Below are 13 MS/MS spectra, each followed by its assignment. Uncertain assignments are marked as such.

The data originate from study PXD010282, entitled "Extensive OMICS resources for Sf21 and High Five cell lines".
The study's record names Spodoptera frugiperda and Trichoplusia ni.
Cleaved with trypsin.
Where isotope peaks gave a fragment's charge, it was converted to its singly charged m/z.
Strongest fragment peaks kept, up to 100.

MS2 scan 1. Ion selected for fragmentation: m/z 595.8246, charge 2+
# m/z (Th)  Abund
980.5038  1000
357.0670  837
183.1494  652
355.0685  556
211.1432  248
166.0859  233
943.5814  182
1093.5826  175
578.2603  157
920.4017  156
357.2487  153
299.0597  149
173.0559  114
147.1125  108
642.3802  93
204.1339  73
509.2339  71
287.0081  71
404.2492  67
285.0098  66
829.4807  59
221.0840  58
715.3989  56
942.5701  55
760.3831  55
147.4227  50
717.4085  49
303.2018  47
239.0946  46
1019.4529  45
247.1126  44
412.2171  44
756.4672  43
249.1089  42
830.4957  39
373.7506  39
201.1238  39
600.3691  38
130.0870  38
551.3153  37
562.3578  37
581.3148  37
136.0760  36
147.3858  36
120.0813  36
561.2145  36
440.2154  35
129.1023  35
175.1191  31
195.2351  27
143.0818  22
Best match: PISDNIFTVGK
ID confidence: 0.99
Precursor mass error: +0.3 ppm
Labelled peaks:
mz,ion
120.0813,immonium F
129.1023,y1-H2O+
130.0870,y1-NH3+
147.1125,y1+
183.1494,a2+
204.1339,y2+
211.1432,b2+
303.2018,y3+
404.2492,y4+
509.2339,b5-H2O+
551.3153,y5+
980.5038,y9+
1093.5826,y10+

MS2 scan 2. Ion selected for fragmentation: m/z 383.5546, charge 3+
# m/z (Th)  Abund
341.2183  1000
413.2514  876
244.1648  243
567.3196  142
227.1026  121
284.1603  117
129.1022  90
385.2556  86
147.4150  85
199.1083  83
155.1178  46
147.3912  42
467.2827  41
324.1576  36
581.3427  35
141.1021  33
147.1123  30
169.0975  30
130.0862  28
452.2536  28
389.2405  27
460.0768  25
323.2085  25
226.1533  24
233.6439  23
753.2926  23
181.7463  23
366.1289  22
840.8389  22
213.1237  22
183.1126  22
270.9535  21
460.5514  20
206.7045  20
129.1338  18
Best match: KAAAAPAPEPPK as its M+1 isotope
ID confidence: 0.90
Labelled peaks:
mz,ion
129.1022,y1-H2O+
130.0862,y1-NH3+
141.1021,int AP-CO
147.1123,y1+
169.0975,int AP
183.1126,b2-NH3+
199.1083,int PE-CO
226.1533,y2-H2O+
227.1026,int PE
244.1648,y2+
284.1603,y5++
323.2085,y3-H2O+
324.1576,int PEP
341.2183,y3+
385.2556,a5+
413.2514,b5+
452.2536,y4-H2O+
567.3196,y5+
581.3427,b7+

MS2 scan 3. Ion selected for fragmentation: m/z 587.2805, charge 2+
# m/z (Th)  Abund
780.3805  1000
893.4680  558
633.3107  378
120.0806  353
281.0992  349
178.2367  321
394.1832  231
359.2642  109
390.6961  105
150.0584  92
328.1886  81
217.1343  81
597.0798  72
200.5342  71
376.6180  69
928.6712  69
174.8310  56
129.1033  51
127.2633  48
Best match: GHQAPAAFLMM
ID confidence: 0.99
Precursor mass error: -0.5 ppm
Labelled peaks:
mz,ion
120.0806,immonium F
150.0584,y1+
281.0992,y2+
390.6961,b8++
394.1832,b4+
633.3107,b7+
780.3805,b8+
893.4680,b9+

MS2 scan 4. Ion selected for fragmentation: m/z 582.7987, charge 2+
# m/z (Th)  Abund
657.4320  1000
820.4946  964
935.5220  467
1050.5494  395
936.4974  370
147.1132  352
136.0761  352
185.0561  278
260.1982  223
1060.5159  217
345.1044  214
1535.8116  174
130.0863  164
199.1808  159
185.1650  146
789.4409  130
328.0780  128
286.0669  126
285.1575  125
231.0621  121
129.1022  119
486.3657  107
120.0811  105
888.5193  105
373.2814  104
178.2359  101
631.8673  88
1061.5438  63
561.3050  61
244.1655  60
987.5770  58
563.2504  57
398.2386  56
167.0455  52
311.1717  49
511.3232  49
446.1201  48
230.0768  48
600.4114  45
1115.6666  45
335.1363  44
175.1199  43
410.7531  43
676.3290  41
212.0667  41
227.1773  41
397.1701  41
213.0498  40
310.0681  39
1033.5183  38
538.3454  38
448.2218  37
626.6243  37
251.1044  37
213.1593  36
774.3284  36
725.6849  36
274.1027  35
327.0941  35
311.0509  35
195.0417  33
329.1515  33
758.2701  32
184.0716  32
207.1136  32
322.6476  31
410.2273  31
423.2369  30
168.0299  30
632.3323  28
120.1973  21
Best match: NN(deam)DYGNLLIK
ID confidence: 0.90
Lower-ranked matches: N(deam)NDYGNLLIK (confidence 0.05)
Same sequence; the site is what is uncertain.
Precursor mass error: +0.5 ppm
Labelled peaks (first sequence):
mz,ion
129.1022,y1-H2O+
130.0863,y1-NH3+
136.0761,immonium Y
147.1132,y1+
199.1808,int LL-CO
212.0667,b2-H2O+
213.0498,b2-NH3+
227.1773,int LL
230.0768,b2+
231.0621,int N(deam)D
260.1982,y2+
285.1575,int GNL
327.0941,b3-H2O+
328.0780,b3-NH3+
335.1363,int YGN
345.1044,b3+
373.2814,y3+
398.2386,int GNLL
410.7531,y7++
448.2218,int YGNL
486.3657,y4+
600.4114,y5+
657.4320,y6+
820.4946,y7+
935.5220,y8+
1033.5183,y9-NH3+
1050.5494,y9+

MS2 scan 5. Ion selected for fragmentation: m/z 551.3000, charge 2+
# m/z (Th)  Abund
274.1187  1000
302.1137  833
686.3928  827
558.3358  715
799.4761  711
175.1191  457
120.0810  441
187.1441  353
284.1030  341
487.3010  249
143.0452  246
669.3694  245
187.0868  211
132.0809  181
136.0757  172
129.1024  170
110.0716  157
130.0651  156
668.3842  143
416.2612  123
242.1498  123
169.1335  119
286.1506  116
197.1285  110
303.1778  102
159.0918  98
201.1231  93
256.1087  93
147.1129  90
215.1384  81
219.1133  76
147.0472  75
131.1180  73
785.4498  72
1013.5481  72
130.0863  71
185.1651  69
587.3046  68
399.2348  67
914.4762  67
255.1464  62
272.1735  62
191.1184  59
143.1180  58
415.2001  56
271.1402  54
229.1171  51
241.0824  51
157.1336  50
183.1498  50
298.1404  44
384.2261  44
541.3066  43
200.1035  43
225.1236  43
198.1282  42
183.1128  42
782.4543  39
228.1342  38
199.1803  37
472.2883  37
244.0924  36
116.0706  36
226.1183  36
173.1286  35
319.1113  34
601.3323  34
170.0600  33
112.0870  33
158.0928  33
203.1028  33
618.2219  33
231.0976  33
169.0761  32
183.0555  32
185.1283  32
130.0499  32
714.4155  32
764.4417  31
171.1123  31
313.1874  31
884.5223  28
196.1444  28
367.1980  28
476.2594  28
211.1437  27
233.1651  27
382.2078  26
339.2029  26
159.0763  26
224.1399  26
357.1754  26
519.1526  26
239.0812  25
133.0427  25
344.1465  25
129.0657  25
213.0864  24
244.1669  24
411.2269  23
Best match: DWLQAALQR as its M+1 isotope
ID confidence: 0.99
Labelled peaks:
mz,ion
112.0870,immonium R-NH3
157.1336,int AL-CO
158.0928,y1-NH3+
159.0918,immonium W
175.1191,y1+
185.1283,int AL
200.1035,int QA
242.1498,int LQ
271.1402,int QAA
274.1187,a2+
284.1030,b2-H2O+
286.1506,y2-NH3+
302.1137,b2+
303.1778,y2+
313.1874,int LQA
384.2261,int LQAA
399.2348,y3-NH3+
415.2001,b3+
416.2612,y3+
487.3010,y4+
541.3066,y5-NH3+
558.3358,y5+
669.3694,y6-NH3+
686.3928,y6+
782.4543,y7-NH3+
799.4761,y7+

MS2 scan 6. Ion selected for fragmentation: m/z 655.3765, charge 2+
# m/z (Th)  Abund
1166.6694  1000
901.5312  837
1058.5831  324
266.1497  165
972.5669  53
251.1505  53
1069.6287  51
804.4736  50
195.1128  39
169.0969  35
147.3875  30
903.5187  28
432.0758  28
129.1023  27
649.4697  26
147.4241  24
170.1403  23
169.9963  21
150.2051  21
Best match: AAPPAPPAPVAPPR as its M+1 isotope
ID confidence: 0.90
Labelled peaks:
mz,ion
169.0969,int AP
195.1128,int PP
266.1497,int APP
804.4736,y8+
901.5312,y9+
972.5669,y10+
1069.6287,y11+
1166.6694,y12+

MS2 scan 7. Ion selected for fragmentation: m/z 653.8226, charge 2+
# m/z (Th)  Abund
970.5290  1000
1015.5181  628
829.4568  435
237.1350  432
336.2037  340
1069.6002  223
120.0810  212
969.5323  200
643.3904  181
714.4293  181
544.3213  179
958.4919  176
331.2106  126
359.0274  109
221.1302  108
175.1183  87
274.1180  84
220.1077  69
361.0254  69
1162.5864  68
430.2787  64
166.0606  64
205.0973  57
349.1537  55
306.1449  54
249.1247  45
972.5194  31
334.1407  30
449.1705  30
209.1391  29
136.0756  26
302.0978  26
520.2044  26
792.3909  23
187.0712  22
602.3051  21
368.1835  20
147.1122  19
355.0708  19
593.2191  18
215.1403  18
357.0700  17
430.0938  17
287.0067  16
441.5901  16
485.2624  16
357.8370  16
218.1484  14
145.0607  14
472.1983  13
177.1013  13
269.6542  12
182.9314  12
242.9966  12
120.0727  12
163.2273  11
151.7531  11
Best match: (carb)-TFGEDAVNVGVR
ID confidence: 0.90
Precursor mass error: -0.5 ppm
Labelled peaks:
mz,ion
120.0810,immonium F
145.0607,b1+
175.1183,y1+
177.1013,int FG-CO
187.0712,int GE
205.0973,int FG
274.1180,b2-H2O+
302.0978,int GED
331.2106,y3+
334.1407,int FGE
349.1537,b3+
430.2787,y4+
449.1705,int FGED
544.3213,y5+
593.2191,b5+
643.3904,y6+
714.4293,y7+
829.4568,y8+
958.4919,y9+
1015.5181,y10+
1162.5864,y11+

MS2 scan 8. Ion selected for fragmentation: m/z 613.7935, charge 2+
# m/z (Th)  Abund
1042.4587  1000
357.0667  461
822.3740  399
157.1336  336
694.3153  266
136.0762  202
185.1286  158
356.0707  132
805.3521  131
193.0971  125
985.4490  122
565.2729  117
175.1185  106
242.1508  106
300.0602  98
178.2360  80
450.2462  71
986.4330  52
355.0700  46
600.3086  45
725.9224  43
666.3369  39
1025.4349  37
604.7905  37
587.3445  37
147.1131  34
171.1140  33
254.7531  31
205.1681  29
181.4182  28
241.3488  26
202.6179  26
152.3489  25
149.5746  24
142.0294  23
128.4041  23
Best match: ALGYQEN(deam)QFR
ID confidence: 0.98
Precursor mass error: -0.2 ppm
Labelled peaks:
mz,ion
136.0762,immonium Y
157.1336,a2+
171.1140,int LG
175.1185,y1+
185.1286,b2+
242.1508,b3+
450.2462,y3+
565.2729,y4+
604.7905,p-H2O++
694.3153,y5+
805.3521,y6-NH3+
822.3740,y6+
1025.4349,y8-NH3+
1042.4587,y8+

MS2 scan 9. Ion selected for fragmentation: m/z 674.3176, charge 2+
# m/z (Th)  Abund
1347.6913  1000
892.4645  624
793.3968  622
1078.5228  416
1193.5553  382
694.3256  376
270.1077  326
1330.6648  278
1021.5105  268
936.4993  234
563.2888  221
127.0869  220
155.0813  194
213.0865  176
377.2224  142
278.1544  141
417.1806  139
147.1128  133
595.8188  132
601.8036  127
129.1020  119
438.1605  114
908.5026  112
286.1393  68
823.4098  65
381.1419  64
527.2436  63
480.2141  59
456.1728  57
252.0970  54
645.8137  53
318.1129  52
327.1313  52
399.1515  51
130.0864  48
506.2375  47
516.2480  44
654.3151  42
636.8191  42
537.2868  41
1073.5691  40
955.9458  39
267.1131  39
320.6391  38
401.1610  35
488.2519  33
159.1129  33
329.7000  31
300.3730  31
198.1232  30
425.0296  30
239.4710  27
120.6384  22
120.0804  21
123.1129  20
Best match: GPN(deam)GEVVMGEVMK
ID confidence: 0.99
Precursor mass error: -0.3 ppm
Labelled peaks:
mz,ion
127.0869,a2+
129.1020,y1-H2O+
130.0864,y1-NH3+
147.1128,y1+
155.0813,b2+
213.0865,int PN(deam)
252.0970,b3-H2O+
270.1077,b3+
278.1544,y2+
286.1393,int GEV
318.1129,int MGE
327.1313,b4+
377.2224,y3+
399.1515,int PN(deam)GE
417.1806,int VMGE
438.1605,b5-H2O+
456.1728,b5+
488.2519,y4-H2O+
563.2888,y5+
645.8137,y12++
654.3151,b7+
694.3256,y6+
793.3968,y7+
892.4645,y8+
1021.5105,y9+
1078.5228,y10+
1193.5553,y11+

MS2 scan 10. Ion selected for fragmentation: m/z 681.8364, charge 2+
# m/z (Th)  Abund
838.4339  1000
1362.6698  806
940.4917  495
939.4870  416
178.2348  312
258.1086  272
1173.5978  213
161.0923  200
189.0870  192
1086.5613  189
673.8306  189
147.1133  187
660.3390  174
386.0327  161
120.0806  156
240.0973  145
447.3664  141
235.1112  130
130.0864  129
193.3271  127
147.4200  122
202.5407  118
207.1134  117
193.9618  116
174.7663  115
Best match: TSSFTSVEQFTK as its M+1 isotope
ID confidence: 0.90
Labelled peaks:
mz,ion
120.0806,immonium F
130.0864,y1-NH3+
147.1133,y1+
161.0923,a2+
189.0870,b2+
207.1134,int SF-CO
235.1112,int SF
258.1086,b3-H2O+
838.4339,y7+
939.4870,y8+
940.4917,y8+ isotope
1086.5613,y9+
1173.5978,y10+

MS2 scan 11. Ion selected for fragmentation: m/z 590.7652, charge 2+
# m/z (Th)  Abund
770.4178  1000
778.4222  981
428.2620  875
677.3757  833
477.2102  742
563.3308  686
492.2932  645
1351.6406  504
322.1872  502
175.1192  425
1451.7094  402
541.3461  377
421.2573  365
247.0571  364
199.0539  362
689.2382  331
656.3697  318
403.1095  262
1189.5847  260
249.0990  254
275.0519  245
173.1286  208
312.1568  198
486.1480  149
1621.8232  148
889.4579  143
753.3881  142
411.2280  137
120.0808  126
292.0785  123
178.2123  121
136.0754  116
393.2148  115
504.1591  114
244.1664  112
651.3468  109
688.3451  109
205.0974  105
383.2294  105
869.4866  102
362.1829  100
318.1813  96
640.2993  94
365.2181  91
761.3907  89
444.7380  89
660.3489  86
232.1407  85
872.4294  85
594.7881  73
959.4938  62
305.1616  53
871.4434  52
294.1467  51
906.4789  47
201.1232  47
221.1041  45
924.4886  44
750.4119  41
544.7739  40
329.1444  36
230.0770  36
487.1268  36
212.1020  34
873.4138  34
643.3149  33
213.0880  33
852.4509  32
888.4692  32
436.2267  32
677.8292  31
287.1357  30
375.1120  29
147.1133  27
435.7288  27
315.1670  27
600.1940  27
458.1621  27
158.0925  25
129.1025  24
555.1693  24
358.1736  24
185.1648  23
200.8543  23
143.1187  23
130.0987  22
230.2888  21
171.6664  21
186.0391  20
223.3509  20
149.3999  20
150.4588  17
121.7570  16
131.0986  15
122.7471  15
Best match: C(pyrocam)MQTNAAVFR
ID confidence: 0.75
Lower-ranked matches: none of these (confidence 0.25)
Labelled peaks:
mz,ion
120.0808,immonium F
158.0925,y1-NH3+
175.1192,y1+
247.0571,a2+
275.0519,b2+
287.1357,int TNA
305.1616,y2-NH3+
318.1813,int AVF
322.1872,y2+
358.1736,int TNAA
375.1120,a3+
403.1095,b3+
421.2573,y3+
444.7380,y8-H2O++
486.1480,b4-H2O+
487.1268,b4-NH3+
492.2932,y4+
504.1591,b4+
563.3308,y5+
600.1940,b5-H2O+
660.3489,y6-NH3+
677.3757,y6+
689.2382,b6+
761.3907,y7-NH3+
778.4222,y7+
888.4692,y8-H2O+
889.4579,y8-NH3+
906.4789,y8+

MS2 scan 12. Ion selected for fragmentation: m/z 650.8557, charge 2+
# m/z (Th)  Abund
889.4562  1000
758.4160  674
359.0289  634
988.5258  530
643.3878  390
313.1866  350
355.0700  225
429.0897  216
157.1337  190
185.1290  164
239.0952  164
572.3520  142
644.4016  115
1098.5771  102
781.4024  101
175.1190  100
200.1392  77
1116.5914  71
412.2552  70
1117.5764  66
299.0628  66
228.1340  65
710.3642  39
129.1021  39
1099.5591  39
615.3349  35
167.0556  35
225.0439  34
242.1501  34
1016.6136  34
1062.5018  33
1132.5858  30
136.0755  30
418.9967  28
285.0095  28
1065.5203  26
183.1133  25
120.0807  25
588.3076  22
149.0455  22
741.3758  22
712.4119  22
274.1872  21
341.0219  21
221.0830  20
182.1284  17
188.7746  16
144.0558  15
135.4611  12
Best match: ALQVMN(deam)AGQIVR
ID confidence: 0.99
Precursor mass error: -0.0 ppm
Labelled peaks:
mz,ion
157.1337,a2+
175.1190,y1+
185.1290,b2+
200.1392,int QV-CO
228.1340,int QV
242.1501,int LQ
274.1872,y2+
313.1866,b3+
412.2552,b4+
572.3520,y5+
615.3349,y11++
643.3878,y6+
758.4160,y7+
889.4562,y8+
988.5258,y9+
1099.5591,y10-NH3+
1116.5914,y10+

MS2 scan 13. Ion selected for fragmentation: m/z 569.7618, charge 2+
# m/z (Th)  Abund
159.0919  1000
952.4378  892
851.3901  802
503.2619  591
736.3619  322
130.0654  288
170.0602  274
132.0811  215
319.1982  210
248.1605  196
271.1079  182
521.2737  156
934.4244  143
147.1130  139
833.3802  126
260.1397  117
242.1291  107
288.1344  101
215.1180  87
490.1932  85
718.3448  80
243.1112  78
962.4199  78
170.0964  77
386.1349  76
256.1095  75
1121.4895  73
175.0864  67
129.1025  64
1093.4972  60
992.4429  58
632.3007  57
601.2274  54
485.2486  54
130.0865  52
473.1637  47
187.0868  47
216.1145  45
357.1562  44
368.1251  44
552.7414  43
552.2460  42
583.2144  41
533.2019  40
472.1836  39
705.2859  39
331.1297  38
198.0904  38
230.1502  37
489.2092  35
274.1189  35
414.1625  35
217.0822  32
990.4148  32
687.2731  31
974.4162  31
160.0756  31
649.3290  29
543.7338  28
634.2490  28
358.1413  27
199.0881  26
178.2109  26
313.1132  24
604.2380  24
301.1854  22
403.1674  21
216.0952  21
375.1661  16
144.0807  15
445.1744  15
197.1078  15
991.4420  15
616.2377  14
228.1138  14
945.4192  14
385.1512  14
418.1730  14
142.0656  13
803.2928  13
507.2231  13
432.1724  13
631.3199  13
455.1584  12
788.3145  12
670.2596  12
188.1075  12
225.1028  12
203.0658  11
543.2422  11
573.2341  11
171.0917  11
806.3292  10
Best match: WTDSQW(ox)ATK
ID confidence: 0.75
Lower-ranked matches: none of these (confidence 0.25)
Labelled peaks:
mz,ion
129.1025,y1-H2O+
130.0865,y1-NH3+
147.1130,y1+
159.0919,immonium W
203.0658,int DS
217.0822,int TD
230.1502,y2-H2O+
248.1605,y2+
260.1397,a2+
274.1189,int W(ox)A
288.1344,b2+
301.1854,y3-H2O+
319.1982,y3+
375.1661,a3+
385.1512,b3-H2O+
418.1730,int SQW(ox)
432.1724,int TDSQ
472.1836,b4-H2O+
489.2092,int SQW(ox)A
490.1932,b4+
503.2619,y4-H2O+
521.2737,y4+
533.2019,int DSQW(ox)
601.2274,b5-NH3+
631.3199,y5-H2O+
632.3007,y5-NH3+
649.3290,y5+
736.3619,y6+
803.2928,b6-NH3+
833.3802,y7-H2O+
851.3901,y7+
934.4244,y8-H2O+
952.4378,y8+